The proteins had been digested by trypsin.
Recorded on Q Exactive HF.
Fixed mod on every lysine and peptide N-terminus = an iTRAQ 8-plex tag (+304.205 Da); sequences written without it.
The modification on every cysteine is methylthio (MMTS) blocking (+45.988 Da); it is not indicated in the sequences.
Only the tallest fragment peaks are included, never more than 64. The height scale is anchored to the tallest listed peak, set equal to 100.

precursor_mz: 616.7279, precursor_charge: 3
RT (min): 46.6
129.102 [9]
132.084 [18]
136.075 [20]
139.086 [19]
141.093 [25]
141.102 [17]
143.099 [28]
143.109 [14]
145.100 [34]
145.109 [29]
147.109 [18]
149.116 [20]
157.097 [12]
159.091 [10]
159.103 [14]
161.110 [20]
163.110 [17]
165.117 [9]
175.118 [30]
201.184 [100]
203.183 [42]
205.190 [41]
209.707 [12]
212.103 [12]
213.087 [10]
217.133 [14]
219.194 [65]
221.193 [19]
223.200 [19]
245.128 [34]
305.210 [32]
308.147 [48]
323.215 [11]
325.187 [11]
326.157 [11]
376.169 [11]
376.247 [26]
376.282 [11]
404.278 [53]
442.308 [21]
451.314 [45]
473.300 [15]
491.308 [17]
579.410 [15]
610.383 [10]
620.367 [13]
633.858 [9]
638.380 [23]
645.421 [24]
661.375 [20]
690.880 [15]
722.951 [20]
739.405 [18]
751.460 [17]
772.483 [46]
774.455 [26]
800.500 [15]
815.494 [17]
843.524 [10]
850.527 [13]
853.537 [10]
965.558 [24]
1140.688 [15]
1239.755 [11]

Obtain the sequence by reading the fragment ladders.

The 3+ precursor ion, m/z 616.7279, has neutral mass 1847.162 Da.

Here is the b series, read from the N-terminus and starting from a proton (1.007):
b1 404.278: +403.271 = V with the terminal +304.21
b2 491.308: +87.030 = S
b3 638.380: +147.072 = F
b4 751.460: +113.080 = L/I
b5 850.527: +99.067 = V
b6 965.558: +115.031 = D
From the end of the b ladder to the whole peptide (MH+, less water): 864.60 = a mass that would fit K(+304.21) + K(+304.21)

Result: VSFLVD[gap 864.60], incomplete where a mass is shown. Each L may be isoleucine.

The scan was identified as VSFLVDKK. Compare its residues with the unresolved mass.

K(+304.21)K(+304.21) accounts for the 864.60 gap (calc. 864.601).
Peptide mass: 1847.165 Da (calculated).

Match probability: 99%
Annotated peaks: cleaved tag = 305.210, a1+ = 376.282, b1+ = 404.278, y2++ = 442.308, y1+ = 451.314, b2-H2O+ = 473.300, b2+ = 491.308, a3+ = 610.383, b3-H2O+ = 620.367, b3+ = 638.380, y7++ = 722.951, b4+ = 751.460, b5+ = 850.527, b6+ = 965.558